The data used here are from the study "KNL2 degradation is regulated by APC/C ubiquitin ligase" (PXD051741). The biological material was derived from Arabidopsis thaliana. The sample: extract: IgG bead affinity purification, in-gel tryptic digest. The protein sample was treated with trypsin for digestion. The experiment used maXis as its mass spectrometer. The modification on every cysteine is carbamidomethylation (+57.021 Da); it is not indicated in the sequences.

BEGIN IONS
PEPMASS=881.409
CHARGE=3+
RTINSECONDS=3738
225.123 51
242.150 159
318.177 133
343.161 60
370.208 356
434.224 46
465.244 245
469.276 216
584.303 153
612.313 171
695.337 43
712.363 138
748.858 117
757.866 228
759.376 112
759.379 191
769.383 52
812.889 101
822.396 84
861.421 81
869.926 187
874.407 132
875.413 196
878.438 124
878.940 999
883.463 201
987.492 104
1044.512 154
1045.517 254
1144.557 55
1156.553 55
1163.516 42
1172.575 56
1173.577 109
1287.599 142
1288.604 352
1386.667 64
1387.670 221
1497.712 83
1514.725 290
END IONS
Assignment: FPLIFEEDSNSSLADDNSNITEGK
Certainty: uncertain, 60%
Alternative assignments: other - uncertain, 40%
Marked peaks: precursor-H2O(3+) 875.41; y4 434.22; y11 1163.52